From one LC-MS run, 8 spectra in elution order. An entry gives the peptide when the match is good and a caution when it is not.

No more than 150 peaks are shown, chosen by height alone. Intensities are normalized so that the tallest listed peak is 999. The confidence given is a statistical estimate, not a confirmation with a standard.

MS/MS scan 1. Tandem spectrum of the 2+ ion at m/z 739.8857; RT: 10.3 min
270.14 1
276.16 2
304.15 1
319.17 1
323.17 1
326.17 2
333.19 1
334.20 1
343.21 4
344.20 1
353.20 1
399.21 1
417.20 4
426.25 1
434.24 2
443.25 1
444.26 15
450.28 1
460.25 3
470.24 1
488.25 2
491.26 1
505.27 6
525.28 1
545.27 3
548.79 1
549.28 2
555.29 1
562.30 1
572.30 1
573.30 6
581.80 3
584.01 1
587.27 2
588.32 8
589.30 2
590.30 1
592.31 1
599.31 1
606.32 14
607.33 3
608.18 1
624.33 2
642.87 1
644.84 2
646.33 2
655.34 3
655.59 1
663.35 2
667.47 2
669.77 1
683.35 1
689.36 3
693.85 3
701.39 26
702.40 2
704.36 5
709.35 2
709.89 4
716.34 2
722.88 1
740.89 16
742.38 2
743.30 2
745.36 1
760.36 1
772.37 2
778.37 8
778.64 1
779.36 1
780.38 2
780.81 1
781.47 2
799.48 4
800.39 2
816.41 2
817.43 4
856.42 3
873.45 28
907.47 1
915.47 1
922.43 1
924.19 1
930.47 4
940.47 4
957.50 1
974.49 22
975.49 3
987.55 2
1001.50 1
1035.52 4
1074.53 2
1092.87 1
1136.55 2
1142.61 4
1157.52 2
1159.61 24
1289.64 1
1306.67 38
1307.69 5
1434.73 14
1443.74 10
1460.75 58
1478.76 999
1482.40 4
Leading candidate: ATFK(cam)TGDKETPAR (0.40)
Identified fragments: 323.17 is b6-H2O^2 | 343.21 is y3 | 426.25 is y4-H2O | 444.26 is y4 | 488.25 is b4-NH3 | 505.27 is b4 | 555.29 is y5-H2O | 573.30 is y5 | 588.32 is b5-H2O | 589.30 is b5-NH3 | 606.32 is b5 | 607.33 is b5 isotope | 644.84 is y11-H2O^2 | 646.33 is b6-NH3 | 663.35 is b6 | 701.39 is y6 | 702.40 is y6 isotope | 704.36 is y12^2 | 760.36 is b7-H2O | 778.37 is b7 | 816.41 is y7 | 856.42 is y8-NH3 | 873.45 is y8 | 974.49 is y9 | 975.49 is y9 isotope | 1035.52 is b9 | 1136.55 is b10 | 1159.61 is y10 | 1289.64 is y11-NH3 | 1306.67 is y11 | 1478.76 is precursor

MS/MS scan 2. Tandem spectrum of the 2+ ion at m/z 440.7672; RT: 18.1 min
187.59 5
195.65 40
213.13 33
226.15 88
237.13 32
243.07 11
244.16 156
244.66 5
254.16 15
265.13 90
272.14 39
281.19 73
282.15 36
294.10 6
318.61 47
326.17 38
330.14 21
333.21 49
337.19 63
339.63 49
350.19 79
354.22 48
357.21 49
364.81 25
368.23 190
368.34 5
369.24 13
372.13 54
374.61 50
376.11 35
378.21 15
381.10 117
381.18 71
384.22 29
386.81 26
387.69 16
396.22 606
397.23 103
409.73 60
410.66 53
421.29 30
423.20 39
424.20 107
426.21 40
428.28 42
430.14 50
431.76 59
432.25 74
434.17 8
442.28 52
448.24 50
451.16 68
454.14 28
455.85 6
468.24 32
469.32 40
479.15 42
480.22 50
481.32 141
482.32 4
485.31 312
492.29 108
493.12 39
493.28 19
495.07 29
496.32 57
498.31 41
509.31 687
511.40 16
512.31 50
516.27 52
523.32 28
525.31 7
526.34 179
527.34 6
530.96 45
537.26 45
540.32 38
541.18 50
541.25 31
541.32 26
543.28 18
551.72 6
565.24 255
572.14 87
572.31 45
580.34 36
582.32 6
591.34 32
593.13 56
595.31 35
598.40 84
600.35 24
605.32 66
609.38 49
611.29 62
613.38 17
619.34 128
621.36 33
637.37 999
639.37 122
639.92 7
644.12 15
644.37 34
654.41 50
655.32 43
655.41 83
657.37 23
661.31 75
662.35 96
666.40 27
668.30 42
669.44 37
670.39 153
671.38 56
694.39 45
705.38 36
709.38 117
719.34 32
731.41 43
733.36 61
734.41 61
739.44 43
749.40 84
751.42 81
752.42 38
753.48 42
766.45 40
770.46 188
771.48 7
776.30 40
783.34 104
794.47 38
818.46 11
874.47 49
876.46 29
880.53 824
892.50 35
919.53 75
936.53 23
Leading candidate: QT(-h2o)AIIQPK (0.85)
Precursor mass error: +2.3 ppm; Explained intensity: 44%; Order not fixed by the main ion series: Q1-T2
Identified fragments: 226.15 is y2-H2O | 244.16 is y2 | 265.13 is b3-H2O | 368.23 is y7-NH3^2 | 378.21 is b4-H2O | 396.22 is b4 | 431.76 is precursor-H2O^2 | 432.25 is precursor-NH3^2 | 485.31 is y4 | 492.29 is b5-NH3 | 509.31 is b5 | 598.40 is y5 | 609.38 is a6 | 619.34 is b6-H2O | 637.37 is b6 | 669.44 is y6 | 734.41 is b7 | 880.53 is precursor

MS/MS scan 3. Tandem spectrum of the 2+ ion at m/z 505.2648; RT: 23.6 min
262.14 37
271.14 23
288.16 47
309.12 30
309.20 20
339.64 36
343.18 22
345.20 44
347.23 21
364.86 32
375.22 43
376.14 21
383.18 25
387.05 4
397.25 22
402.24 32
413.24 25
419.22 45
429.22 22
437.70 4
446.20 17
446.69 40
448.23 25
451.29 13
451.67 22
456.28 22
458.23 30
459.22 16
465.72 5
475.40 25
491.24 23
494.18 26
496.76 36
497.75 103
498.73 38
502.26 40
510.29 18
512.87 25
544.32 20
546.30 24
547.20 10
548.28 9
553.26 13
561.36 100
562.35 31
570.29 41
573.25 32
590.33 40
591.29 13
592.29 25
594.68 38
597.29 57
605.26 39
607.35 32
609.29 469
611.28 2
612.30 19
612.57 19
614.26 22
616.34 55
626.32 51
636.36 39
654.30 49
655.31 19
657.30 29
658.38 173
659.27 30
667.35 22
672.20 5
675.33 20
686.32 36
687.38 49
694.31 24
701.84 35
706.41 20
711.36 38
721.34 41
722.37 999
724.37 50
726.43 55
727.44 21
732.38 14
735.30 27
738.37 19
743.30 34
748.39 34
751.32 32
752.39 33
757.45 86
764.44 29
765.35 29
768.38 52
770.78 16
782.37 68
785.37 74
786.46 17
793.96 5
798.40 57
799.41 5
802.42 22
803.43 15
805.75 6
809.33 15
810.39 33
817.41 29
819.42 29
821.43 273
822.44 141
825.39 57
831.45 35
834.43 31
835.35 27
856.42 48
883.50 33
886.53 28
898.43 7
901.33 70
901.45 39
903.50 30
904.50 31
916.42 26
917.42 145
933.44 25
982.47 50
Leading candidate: STVISM(ox)IDK (0.95)
Precursor mass error: -1.1 ppm; Explained intensity: 40%; Order not fixed by the main ion series: S1-T2, S5-M6, D8-K9
Identified fragments: 262.14 is y2 | 288.16 is b3 | 375.22 is y3 | 609.29 is y5 | 658.38 is y6-CH4SO | 722.37 is y6 | 748.39 is b7 | 757.45 is y7-CH4SO | 821.43 is y7 | 822.44 is y7 isotope | 904.50 is y8-H2O

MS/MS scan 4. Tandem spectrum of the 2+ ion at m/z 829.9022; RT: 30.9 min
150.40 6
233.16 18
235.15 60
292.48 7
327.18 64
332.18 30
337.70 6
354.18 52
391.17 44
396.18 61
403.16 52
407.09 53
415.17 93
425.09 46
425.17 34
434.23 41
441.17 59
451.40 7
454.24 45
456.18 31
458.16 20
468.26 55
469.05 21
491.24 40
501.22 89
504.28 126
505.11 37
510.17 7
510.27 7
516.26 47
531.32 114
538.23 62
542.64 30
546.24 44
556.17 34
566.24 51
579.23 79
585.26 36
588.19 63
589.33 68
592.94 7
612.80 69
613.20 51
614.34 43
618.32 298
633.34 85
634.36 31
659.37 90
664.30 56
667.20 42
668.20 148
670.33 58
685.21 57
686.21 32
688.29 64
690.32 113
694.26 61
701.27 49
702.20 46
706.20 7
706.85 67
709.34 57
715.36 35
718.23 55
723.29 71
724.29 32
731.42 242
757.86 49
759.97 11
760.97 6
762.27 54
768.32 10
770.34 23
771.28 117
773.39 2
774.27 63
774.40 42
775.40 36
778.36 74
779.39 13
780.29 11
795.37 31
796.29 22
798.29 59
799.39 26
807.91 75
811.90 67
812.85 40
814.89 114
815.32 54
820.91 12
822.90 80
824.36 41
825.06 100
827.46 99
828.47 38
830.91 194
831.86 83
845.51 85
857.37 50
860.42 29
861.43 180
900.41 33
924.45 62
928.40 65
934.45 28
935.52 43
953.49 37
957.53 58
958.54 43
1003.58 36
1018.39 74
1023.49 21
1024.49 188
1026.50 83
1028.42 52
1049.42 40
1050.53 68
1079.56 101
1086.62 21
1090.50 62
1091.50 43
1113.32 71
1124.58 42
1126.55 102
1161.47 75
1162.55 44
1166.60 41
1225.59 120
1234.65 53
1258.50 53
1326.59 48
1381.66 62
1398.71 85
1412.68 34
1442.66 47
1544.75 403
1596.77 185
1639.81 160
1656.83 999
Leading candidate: NN(deam)NNDEIIINTANAK (0.35); N(deam)NNNDEIIINTANAK (0.15); NNN(deam)NDEIIINTANAK (0.10); NNNN(deam)DEIIINTANAK (0.05)
Positional isomers that this scan does not fully resolve.
Identified fragments under the best match: 458.16 is b4 | 504.28 is y5 | 556.17 is b5-NH3 | 618.32 is y6 | 685.21 is b6-NH3 | 686.21 is b6-NH3 isotope | 706.85 is y13-NH3^2 | 715.36 is y13^2 | 731.42 is y7 | 798.29 is b7-NH3 | 815.32 is b7 | 820.91 is precursor-H2O^2 | 827.46 is y8-NH3 | 828.47 is y8-NH3 isotope | 900.41 is a8 | 928.40 is b8 | 1023.49 is b9-H2O | 1086.62 is y10 | 1412.68 is y13-NH3 | 1544.75 is y14

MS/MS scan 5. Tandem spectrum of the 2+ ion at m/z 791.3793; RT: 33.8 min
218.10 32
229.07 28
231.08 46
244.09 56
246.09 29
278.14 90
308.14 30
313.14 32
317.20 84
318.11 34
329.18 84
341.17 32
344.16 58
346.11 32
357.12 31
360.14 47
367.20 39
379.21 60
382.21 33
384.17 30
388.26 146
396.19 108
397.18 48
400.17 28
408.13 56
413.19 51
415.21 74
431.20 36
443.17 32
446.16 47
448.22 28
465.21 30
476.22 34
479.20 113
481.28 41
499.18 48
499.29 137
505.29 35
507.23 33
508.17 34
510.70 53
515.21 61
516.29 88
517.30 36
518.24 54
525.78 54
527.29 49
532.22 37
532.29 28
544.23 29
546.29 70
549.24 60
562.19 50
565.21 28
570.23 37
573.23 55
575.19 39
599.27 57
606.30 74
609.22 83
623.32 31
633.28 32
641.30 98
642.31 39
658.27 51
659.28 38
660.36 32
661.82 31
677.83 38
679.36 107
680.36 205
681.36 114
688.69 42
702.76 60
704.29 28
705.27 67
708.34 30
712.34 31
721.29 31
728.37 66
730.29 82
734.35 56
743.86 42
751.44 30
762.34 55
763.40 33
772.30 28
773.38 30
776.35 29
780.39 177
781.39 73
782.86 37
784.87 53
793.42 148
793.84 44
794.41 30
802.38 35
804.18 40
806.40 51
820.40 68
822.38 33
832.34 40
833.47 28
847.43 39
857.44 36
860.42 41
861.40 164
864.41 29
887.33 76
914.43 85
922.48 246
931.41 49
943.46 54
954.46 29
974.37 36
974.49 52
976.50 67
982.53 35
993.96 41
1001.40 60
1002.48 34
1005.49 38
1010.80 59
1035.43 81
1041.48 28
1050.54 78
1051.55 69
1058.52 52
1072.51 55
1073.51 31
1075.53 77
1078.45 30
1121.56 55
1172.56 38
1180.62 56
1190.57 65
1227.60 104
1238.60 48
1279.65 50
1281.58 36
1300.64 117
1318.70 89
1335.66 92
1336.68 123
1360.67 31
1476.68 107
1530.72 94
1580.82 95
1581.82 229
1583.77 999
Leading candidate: NMGGTAQELYEAGIK (0.99)
Precursor mass error: -4.1 ppm; Explained intensity: 16%; Order not fixed by the main ion series: T5-A6, E8-L9, Y10-E11, A12-K15
Identified fragments: 218.10 is a2 | 229.07 is b2-NH3 | 246.09 is b2 | 360.14 is b4 | 388.26 is y4 | 443.17 is b5-H2O | 499.29 is y5-H2O | 525.78 is y9^2 | 532.22 is b6 | 680.36 is y6 | 681.36 is y6 isotope | 734.35 is y14^2 | 772.30 is b8-NH3 | 782.86 is precursor-NH3^2 | 922.48 is y8 | 1050.54 is y9 | 1051.55 is y9 isotope | 1279.65 is y12 | 1336.68 is y13

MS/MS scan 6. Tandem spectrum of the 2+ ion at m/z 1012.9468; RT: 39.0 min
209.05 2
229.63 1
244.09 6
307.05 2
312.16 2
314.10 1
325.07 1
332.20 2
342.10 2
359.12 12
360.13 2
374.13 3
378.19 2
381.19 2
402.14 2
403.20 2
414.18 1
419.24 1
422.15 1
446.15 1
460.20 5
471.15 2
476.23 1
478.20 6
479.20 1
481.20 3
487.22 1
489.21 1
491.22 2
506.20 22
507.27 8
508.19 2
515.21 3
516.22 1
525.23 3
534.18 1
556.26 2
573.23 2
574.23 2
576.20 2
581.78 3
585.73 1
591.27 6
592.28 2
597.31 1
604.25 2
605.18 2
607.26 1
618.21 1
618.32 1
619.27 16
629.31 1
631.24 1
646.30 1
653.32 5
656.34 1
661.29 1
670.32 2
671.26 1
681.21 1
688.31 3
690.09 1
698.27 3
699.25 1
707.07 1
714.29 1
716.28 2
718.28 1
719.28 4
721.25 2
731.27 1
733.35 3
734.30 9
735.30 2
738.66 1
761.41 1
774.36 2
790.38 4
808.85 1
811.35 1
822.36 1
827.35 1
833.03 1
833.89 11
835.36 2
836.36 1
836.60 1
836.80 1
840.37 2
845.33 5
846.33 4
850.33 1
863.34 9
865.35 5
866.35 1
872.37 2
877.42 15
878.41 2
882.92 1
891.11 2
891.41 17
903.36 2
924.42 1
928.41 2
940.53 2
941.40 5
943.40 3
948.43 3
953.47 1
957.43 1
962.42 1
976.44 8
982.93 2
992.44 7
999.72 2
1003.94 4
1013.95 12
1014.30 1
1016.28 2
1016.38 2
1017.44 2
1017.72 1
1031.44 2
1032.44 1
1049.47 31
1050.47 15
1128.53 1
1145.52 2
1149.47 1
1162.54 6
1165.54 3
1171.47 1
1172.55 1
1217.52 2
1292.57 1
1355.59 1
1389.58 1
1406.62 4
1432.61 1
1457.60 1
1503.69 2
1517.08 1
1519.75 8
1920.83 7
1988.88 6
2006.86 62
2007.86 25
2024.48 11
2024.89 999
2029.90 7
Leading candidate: NEDFLDEIGDSHFSSNAK (0.90)
Precursor mass error: +1.5 ppm; Explained intensity: 79%; Order not fixed by the main ion series: N1-E2, F13-S15, N16-K18
Identified fragments: 332.20 is y3 | 342.10 is b3-NH3 | 359.12 is b3 | 360.13 is b3 isotope | 478.20 is a4 | 479.20 is a4 isotope | 506.20 is b4 | 525.23 is y10^2 | 581.78 is y11^2 | 619.27 is b5 | 646.30 is y12^2 | 653.32 is y6 | 716.28 is b6-H2O | 734.30 is b6 | 790.38 is y7 | 833.89 is y15^2 | 845.33 is b7-H2O | 846.33 is b7-H2O isotope | 863.34 is b7 | 877.42 is y8 | 891.41 is y16^2 | 976.44 is b8 | 992.44 is y9 | 1003.94 is precursor-H2O^2 | 1049.47 is y10 | 1050.47 is y10 isotope | 1145.52 is y11-NH3 | 1162.54 is y11 | 1217.52 is b11-H2O | 1389.58 is y13-NH3 | 1406.62 is y13 | 2024.89 is precursor

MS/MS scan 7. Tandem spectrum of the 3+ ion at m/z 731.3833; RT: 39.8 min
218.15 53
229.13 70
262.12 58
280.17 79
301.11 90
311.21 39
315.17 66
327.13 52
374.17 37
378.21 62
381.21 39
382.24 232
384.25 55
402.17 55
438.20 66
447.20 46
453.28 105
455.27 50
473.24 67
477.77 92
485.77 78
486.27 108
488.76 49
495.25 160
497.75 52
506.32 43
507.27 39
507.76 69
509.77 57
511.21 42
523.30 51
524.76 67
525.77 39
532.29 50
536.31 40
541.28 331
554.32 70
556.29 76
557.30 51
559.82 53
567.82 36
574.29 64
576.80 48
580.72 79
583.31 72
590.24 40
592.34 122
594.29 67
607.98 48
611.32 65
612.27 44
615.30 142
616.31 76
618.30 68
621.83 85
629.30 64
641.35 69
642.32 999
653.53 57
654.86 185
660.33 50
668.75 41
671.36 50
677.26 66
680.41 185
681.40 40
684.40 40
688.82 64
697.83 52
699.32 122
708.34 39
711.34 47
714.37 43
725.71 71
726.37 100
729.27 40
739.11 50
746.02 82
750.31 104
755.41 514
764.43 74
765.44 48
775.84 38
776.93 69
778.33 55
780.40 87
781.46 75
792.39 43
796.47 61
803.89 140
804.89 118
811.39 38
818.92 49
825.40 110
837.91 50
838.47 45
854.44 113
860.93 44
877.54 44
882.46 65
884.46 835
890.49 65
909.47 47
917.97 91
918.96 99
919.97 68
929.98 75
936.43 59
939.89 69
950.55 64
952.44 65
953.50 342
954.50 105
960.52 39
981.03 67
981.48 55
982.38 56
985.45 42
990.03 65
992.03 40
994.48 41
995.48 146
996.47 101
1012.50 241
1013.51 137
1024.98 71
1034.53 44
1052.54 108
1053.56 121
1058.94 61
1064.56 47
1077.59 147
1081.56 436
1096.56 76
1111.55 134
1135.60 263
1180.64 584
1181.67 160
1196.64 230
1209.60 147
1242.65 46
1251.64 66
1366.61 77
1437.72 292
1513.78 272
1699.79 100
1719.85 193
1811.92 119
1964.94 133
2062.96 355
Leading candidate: NIKPGVATGDQVQEIFNYAK (0.99)
Precursor mass error: +0.3 ppm; Explained intensity: 44%; Order not fixed by the main ion series: N1-K3, G5-V6, A19-K20
Identified fragments: 218.15 is y2 | 262.12 is FN internal | 301.11 is GDQ internal | 378.21 is y6^2 | 381.21 is y3 | 453.28 is b4 | 495.25 is y4 | 497.75 is y8-H2O^2 | 532.29 is b11-H2O^2 | 541.28 is b11^2 | 556.29 is y9^2 | 592.34 is b6-NH3 | 611.32 is y10-H2O^2 | 642.32 is y5 | 654.86 is b13^2 | 680.41 is b7 | 697.83 is y12-NH3^2 | 725.71 is precursor-NH3^3 | 755.41 is y6 | 764.43 is b8-NH3 | 765.44 is b8-NH3 isotope | 781.46 is b8 | 792.39 is y14^2 | 838.47 is b9 | 884.46 is y7 | 918.96 is y17^2 | 953.50 is b10 | 954.50 is b10 isotope | 994.48 is y8-H2O | 995.48 is y8-NH3 | 1012.50 is y8 | 1013.51 is y8 isotope | 1064.56 is b11-NH3 | 1081.56 is b11 | 1180.64 is b12 | 1437.72 is b14 | 1811.92 is b17

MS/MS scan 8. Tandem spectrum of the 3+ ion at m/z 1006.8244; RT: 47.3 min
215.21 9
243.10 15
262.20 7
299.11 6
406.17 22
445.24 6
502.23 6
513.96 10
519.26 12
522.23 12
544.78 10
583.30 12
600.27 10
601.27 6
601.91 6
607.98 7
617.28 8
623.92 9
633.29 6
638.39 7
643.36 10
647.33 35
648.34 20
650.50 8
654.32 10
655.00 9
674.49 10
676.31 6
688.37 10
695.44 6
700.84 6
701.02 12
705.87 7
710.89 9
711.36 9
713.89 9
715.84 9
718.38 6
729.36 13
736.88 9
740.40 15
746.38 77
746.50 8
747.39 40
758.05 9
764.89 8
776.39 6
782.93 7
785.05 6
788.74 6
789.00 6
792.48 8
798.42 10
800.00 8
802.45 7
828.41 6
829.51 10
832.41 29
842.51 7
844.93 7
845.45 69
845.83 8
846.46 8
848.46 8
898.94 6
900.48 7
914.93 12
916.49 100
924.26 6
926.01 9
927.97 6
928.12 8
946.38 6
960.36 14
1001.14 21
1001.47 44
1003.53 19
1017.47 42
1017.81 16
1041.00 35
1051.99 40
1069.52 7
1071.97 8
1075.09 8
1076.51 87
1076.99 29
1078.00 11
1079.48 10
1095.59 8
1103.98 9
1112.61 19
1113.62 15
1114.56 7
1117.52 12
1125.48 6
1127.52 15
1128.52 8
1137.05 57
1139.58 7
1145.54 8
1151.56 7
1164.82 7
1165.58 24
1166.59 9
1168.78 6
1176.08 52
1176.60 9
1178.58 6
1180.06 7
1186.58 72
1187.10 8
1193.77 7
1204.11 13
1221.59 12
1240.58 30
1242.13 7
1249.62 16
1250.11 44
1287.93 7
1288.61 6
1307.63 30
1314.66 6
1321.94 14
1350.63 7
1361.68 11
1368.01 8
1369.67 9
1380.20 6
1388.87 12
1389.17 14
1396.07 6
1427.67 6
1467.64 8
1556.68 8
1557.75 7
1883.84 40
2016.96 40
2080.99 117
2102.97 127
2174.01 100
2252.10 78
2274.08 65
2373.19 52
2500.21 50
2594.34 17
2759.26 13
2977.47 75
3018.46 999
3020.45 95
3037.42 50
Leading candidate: NQYLQVVAPVGNSAGADFYGINAGSIENK + a sodium ion in place of a proton (+21.982 Da) (site open) (0.40)
Identified fragments: 243.10 is b2 | 406.17 is b3 | 502.23 is b4-NH3 | 519.26 is b4 | 583.30 is y11^2 | 647.33 is y6 | 648.34 is y6 isotope | 718.38 is y7 | 729.36 is b6-NH3 | 746.38 is b6 | 747.39 is b6 isotope | 828.41 is b7-NH3 | 832.41 is y8 | 845.45 is b7 | 846.46 is b7 isotope | 916.49 is b8 | 1001.14 is precursor-NH3^3 | 1001.47 is precursor-NH3^3 isotope | 1051.99 is y21^2 | 1095.59 is b10-NH3 | 1112.61 is b10 | 1113.62 is b10 isotope | 1137.05 is y23^2 | 1165.58 is y11 | 1166.59 is y11 isotope | 1186.58 is y24^2 | 2016.96 is b19 | 2102.97 is y21 | 2174.01 is y22 | 2500.21 is y25 | 3018.46 is precursor

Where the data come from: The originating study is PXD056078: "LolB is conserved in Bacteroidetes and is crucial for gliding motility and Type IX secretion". Biological source: Flavobacterium johnsoniae. Digested with trypsin. Instrument used: timsTOF Pro.